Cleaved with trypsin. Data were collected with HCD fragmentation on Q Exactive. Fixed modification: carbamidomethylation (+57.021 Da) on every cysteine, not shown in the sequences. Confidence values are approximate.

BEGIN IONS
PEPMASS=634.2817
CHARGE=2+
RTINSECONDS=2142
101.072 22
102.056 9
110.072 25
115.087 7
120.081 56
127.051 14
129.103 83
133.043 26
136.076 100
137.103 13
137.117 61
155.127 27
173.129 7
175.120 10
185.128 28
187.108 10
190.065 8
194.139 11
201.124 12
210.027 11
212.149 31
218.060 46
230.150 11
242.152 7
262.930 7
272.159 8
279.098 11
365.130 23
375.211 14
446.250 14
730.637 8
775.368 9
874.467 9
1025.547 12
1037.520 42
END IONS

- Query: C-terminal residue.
  The residue is lysine (K).

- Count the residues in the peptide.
  Its length is 11 residues.

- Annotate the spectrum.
  immonium Q (101.072), immonium F (120.081), a1+ (133.043), immonium Y (136.076), y1-H2O+ (137.117), y1+ (155.127), a2+ (190.065), y2-H2O+ (194.139), y2+ (212.149), b2+ (218.060), b3+ (365.130), y3+ (375.211), y4+ (446.250), y7+ (775.368)

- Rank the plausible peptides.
  * CGFQDDVAYGK[+8.0142] (prob. 0.99)